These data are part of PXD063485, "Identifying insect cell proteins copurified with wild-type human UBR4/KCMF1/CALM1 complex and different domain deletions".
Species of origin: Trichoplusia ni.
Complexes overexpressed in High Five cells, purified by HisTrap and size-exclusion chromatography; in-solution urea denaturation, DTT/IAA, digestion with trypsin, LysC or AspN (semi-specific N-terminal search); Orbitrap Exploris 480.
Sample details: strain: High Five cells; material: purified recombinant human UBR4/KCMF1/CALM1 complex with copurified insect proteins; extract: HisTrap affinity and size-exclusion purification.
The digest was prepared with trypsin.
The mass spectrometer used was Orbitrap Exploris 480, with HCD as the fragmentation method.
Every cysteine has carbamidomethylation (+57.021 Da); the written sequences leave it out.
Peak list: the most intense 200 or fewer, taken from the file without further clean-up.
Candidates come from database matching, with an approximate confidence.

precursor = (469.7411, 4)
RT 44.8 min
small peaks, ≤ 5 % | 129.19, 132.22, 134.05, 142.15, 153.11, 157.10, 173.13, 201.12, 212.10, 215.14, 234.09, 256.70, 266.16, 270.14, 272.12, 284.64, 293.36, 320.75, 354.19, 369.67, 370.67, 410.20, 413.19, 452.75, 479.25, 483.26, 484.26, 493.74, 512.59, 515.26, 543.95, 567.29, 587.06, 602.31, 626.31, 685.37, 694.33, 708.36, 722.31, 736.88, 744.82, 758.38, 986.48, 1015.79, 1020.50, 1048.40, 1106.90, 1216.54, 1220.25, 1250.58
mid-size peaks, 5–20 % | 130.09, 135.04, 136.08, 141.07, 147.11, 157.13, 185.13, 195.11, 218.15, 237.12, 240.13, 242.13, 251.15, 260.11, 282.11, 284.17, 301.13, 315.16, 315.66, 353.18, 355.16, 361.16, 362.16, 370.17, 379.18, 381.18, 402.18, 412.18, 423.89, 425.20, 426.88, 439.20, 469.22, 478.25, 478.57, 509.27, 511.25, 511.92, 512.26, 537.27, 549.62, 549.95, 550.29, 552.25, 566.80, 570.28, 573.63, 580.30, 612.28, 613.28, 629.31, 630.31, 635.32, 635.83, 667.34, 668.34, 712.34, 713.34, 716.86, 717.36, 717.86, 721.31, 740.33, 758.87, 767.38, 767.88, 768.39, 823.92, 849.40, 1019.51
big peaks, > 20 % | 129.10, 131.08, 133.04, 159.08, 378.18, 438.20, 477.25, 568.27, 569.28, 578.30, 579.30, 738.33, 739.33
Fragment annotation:
y1 +K 147.11
y2 +H 284.17
y7 712.34
y8 +H 849.40
y8^2 425.20
y10 +GL 1019.51
y11^2 +L 566.80
y12^2 +H 635.32
y12^3 423.89
y13^2 +Y 716.86
y14^2 +T 767.38
y14^3 511.92
y15^2 +L 823.92
y15^3 549.62
y17^3 +SA 602.31
b2 +AS 159.08
y1-18 129.10
y1-17 130.09
y2-18 266.16
y7-18 694.33
y12-18^2 626.31
y14-18^2 758.38
y14-17^2 758.87
b2-18 141.07
b3-18 212.10
a2 131.08
internal-TYH 402.18
internal-LTYH 515.26
imm. Y 136.08
y14^3 M+1 512.26
y14^3 M+2 512.59
y15^3 M+1 549.95
y15^3 M+2 550.29
y12^2 M+1 635.83
y7 M+1 713.34
y13^2 M+1 717.36
y13^2 M+2 717.86
y14^2 M+1 767.88
y14^2 M+2 768.39
Top hit: ASALTYHLGLHGGQGEHK [0.99]
Modified residues: none
Elemental formula: C82H126N26O25
Theoretical neutral mass: 1874.9387 Da
Error: -1.8 ppm
Bonds covered: 12 of 17
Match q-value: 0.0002
From protein: Zinc finger protein 91-like isoform X1 (LOC113500940, A0A7E5WAF0)
Position in protein: 1304-1321
Organism: Trichoplusia ni
Measured neutral mass: 1874.935 Da
Residues the ladder does not order: G9-L10, G12-E16